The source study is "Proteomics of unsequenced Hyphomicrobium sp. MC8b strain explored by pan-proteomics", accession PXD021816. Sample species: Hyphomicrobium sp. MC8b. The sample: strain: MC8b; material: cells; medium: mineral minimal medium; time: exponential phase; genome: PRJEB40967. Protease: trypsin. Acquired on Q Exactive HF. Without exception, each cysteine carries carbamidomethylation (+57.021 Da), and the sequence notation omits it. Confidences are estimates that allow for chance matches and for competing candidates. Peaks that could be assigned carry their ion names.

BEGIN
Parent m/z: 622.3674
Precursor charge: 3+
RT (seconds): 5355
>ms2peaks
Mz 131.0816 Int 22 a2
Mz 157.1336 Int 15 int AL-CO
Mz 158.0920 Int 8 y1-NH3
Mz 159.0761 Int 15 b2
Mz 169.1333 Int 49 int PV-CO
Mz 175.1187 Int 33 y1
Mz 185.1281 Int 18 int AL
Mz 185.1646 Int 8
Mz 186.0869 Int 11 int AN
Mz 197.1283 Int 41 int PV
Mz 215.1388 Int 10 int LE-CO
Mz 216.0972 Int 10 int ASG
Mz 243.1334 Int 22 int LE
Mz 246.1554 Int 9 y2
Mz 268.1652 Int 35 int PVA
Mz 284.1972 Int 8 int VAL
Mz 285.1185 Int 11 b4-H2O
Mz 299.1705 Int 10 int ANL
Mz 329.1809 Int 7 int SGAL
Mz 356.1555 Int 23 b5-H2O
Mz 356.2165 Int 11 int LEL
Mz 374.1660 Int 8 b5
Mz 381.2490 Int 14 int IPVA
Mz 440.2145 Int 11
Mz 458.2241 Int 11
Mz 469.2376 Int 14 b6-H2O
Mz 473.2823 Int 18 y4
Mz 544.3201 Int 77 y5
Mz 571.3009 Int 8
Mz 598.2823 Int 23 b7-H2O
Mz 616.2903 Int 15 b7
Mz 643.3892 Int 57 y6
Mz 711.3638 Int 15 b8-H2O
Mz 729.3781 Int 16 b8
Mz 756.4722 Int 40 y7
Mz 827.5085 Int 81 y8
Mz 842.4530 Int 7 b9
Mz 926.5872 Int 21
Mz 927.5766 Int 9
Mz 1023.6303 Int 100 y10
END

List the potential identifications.
SASGALELIPVALVANLAR - 0.99

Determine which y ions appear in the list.
y1, y2, y4, y5, y6, y7, y8 and y10.